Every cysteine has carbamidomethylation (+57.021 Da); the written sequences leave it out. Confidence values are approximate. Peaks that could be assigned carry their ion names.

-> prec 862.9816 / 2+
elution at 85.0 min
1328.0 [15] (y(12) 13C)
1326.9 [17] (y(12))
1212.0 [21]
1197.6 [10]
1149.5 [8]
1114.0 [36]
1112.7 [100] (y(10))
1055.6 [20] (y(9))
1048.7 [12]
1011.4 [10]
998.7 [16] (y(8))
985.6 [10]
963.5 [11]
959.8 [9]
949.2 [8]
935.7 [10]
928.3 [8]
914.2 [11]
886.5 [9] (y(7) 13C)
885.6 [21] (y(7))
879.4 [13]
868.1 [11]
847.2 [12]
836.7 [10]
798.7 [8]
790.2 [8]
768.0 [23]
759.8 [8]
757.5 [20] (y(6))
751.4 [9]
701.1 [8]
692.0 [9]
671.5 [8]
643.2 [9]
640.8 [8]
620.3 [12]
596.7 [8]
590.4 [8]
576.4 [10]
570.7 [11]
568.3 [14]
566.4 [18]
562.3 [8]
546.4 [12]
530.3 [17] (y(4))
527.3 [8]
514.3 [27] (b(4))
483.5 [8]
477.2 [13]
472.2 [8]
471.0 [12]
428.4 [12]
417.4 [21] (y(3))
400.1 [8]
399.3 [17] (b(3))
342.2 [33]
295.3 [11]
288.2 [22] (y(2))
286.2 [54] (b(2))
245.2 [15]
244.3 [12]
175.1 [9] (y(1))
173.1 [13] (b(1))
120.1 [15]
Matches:
- [Carbamyl]-EIIDVGGIQNLIELR (confidence 0.90)
Modified residues: carbamylation on the N-terminus; Molecular formula: C75H129N21O25; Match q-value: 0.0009; Protein: Ankyrin repeat domain-containing protein 2 (ANKRD2, Q9GZV1); Protein positions: 105-119; Protein's organism: Homo sapiens; Measured neutral mass: 1723.949 Da; Order not shown by the fragments: N10-L11

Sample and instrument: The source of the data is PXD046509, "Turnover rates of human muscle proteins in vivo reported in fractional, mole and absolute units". The analysed material came from Homo sapiens. Conditions of this sample: material: vastus lateralis muscle; clinical group: healthy, physically active; treatment: daily deuterium oxide (D2O) intake; time: day 8 of D2O intake. The protease used was trypsin. MS2 spectra: HCD, acquired on Q Exactive HF. Fragment tolerance: 0.5 m/z.